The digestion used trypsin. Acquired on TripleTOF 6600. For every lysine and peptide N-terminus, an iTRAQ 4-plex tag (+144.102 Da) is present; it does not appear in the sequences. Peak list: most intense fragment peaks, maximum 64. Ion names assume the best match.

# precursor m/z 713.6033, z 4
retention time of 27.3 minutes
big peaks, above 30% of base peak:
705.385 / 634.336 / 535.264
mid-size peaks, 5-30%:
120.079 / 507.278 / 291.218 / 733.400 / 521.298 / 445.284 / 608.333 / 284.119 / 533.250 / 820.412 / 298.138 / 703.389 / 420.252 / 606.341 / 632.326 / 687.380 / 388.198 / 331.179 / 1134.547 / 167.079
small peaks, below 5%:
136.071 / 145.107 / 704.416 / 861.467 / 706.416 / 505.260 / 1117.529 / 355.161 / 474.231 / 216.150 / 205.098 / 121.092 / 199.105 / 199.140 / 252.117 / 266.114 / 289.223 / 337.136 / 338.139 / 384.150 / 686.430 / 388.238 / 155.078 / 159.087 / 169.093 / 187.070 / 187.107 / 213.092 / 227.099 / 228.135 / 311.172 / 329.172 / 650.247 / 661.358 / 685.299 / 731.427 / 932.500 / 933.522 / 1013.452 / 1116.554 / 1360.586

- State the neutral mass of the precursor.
  It is 2850.384 Da, since (m/z − 1.00728) × 4 gives that value.

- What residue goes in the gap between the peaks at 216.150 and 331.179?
  Subtraction gives 115.029, which matches the residue mass of aspartate (D) (115.027).

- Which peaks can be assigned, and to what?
  120.079 [imm F] | 145.107 [cleaved tag] | 155.078 [internal-GP] | 187.070 [internal-EG] | 199.105 [internal-PE-CO] | 199.140 [internal-VV] | 205.098 [internal-GF] | 213.092 [internal-DP] | 216.150 [b1] | 227.099 [internal-PE] | 228.135 [internal-VQ] | 291.218 [y1] | 298.138 [internal-PAE] | 331.179 [b2] | 355.161 [internal-EGPA] | 388.198 [b3] | 420.252 [y2] | 521.298 [y3] | 535.264 [b4] | 606.341 [a5] | 608.333 [y4] | 634.336 [b5] | 687.380 [y5-H2O] | 705.385 [y5] | 733.400 [b6] | 820.412 [y6] | 861.467 [b7] | 933.522 [y7] | 1116.554 [b10-H2O] | 1117.529 [b10-NH3] | 1134.547 [b10]

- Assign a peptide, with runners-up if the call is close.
  ADGFVVQTGDPEGPAEGFIDPSTEK
Assignment confidence: 0.99

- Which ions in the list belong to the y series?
  y1, y2, y3, y4, y5, y6 and y7.